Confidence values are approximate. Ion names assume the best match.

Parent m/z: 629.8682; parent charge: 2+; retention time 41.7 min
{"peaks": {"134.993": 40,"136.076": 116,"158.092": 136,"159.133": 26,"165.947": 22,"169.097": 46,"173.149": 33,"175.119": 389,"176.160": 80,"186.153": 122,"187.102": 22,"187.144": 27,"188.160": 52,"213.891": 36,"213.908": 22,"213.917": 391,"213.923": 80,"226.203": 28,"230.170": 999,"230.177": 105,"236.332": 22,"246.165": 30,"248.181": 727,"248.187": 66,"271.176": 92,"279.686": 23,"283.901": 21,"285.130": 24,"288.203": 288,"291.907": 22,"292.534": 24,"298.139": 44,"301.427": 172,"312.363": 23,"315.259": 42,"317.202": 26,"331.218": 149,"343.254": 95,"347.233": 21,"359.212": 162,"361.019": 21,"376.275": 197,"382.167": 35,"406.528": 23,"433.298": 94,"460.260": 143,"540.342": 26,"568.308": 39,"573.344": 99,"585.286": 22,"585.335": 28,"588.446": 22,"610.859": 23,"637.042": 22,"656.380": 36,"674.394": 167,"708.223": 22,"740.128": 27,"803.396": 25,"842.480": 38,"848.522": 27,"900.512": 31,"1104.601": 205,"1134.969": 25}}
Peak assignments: 175.119 = y1, 288.203 = y2, 585.335 = y5, 900.512 = y8, 359.212 = b1, 460.260 = b2, 573.344 = b3, 674.394 = b4, 842.480 = b6, 158.092 = y1-17, 271.176 = y2-17, 568.308 = y5-17, 656.380 = b4-18, 331.218 = a1, 298.139 = internal PAE, 230.170 = tag ion
Proposed peptide: [+229.1629]-ETLTPAELR
Confidence: strong
Chemical formula: C52[13C]4H96N13[15N]O18
Theoretical neutral mass: 1257.7132 Da
Precursor mass error: +6.9 ppm
Backbone bonds with an ion: 7 of 8
Protein: Protein S100-A14 (S100a14, Q9D2Q8)
Taxon: Mus musculus
Residues whose order the peaks leave open: P5-A6

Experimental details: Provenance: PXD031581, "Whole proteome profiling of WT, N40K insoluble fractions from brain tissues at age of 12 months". Origin (species): Mus musculus. Peptides were generated by digestion with trypsin. Setup: Q Exactive HF, HCD.